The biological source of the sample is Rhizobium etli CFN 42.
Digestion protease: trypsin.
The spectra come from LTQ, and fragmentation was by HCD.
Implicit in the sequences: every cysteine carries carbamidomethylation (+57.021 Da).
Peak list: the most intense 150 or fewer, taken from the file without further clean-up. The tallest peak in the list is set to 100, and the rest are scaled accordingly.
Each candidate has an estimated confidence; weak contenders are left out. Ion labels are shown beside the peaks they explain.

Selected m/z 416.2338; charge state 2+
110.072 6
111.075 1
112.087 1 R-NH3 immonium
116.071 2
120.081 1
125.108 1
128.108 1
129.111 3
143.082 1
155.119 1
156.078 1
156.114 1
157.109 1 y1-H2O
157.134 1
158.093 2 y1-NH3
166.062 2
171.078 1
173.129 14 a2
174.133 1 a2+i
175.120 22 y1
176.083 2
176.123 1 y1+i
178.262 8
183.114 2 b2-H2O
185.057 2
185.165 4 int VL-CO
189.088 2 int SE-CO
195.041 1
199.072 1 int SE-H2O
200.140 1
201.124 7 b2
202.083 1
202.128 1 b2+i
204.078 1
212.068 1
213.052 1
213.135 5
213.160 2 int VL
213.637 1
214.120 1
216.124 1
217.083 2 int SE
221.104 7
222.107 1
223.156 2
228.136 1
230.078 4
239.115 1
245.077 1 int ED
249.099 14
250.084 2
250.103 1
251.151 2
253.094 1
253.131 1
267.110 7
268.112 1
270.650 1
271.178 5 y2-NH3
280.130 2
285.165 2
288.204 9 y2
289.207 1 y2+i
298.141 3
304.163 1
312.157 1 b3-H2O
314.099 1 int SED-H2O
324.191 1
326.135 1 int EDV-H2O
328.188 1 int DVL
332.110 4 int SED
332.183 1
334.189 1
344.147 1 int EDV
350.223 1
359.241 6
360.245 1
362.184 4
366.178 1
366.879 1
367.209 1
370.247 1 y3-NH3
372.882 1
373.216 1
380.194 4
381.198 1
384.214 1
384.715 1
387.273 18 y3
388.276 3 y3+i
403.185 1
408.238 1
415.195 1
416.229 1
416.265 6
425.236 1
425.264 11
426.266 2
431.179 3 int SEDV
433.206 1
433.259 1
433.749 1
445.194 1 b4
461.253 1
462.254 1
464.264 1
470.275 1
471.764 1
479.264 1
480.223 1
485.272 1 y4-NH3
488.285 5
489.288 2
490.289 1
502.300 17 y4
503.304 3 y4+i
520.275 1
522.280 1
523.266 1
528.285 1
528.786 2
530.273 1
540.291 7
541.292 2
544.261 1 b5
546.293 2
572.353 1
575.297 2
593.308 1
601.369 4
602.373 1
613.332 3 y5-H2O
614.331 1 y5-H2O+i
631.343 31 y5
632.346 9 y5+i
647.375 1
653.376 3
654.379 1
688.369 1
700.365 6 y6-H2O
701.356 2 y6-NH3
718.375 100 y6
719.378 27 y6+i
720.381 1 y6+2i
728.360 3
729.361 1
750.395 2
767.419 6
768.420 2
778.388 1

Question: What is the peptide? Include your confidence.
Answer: ISEDVLR 99%

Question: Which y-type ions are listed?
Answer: y1, y2, y3, y4, y5 and y6.

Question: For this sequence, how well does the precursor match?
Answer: Error in ppm: +3.9 (calculated m/z 416.2322).

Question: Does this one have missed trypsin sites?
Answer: No site was missed.